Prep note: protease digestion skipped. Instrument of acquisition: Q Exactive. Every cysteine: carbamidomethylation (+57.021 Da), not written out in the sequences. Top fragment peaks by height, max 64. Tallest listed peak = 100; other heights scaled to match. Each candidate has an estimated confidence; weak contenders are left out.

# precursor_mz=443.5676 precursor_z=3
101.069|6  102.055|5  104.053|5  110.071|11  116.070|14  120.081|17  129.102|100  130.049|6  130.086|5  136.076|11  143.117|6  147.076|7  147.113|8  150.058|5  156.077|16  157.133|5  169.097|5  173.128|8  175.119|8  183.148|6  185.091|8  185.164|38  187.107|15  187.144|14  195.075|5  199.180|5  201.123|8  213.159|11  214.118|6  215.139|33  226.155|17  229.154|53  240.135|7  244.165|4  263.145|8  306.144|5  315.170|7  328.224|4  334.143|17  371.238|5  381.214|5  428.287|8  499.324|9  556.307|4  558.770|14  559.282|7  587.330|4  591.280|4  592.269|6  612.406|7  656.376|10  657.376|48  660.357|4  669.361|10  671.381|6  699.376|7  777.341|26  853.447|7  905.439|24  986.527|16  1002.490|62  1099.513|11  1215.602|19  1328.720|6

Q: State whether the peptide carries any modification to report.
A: No.

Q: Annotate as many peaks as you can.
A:
  102.055 Imm-E
  104.053 Imm-M
  150.058 y1
  185.164 a2
  213.159 b2
  334.143 y3
  558.770 y10^2+
  591.280 y5
  777.341 y7
  905.439 y8
  1002.490 y9
  1099.513 y10-NH3
  1215.602 y11

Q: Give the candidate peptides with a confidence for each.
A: IVNPKGEEKPSM (almost certain, 99%)